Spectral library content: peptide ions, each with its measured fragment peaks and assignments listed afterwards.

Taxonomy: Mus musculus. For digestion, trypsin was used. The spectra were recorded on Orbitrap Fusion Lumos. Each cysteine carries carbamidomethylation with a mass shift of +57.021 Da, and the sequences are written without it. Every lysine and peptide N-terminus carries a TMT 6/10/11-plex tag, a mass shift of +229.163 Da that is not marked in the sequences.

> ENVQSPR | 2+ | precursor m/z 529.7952
140.0821 75
158.0927 328 y1-NH3
175.1192 999 y1
178.3005 71
181.1087 140
209.1035 378
230.1705 814 tag ion
242.1502 252
246.1563 139
255.1455 392 y2-NH3
267.1094 79
271.1770 165
272.1721 256 y2
288.2032 73
290.1615 117
317.2030 99
331.2184 84 a1
342.1777 93 y3-NH3
359.2134 127 b1
376.2762 254
471.7933 155
473.2563 371 b2
480.3062 644
486.2676 73
489.3113 240
534.3455 109
544.3303 211 a3
572.3248 256 b3
614.3350 87
700.3806 433 b4
743.3675 96
750.4204 83
787.4152 159 b5
803.4794 96
829.4156 87
886.4397 73
900.4539 269
901.4524 403
903.4632 277
904.4612 305
Probability: 99%

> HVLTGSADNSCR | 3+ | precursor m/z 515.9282
158.0928 49 y1-NH3
159.0768 66 int TG
170.1212 42
173.1500 26
175.1194 124 y1
176.1601 40
184.1187 59 b1 2+
219.6555 29
228.0984 46
230.1708 251 tag ion
233.6529 75 b2 2+
248.0705 27 int SC
276.1977 74
290.1951 34 b3 2+
318.1239 66 y2-NH3
331.7139 74 b4-H2O 2+
335.1505 47 y2
339.2350 143 a1
346.2272 27
366.2268 31
367.2300 999 b1
369.2301 37 b5 2+
394.7355 31
405.1560 38
422.1827 84 y3
438.3036 107 a2
466.2985 736 b2
483.7746 39
519.1993 69 y4-NH3
536.2258 338 y4
551.3884 27 a3
579.3829 146 b3
634.2266 42 y5-NH3
651.2532 206 y5
680.4304 26 b4
722.2903 136 y6
809.3221 88 y7
866.3437 185 y8
949.3806 36 y9-H2O
967.3911 142 y9
Probability: 99%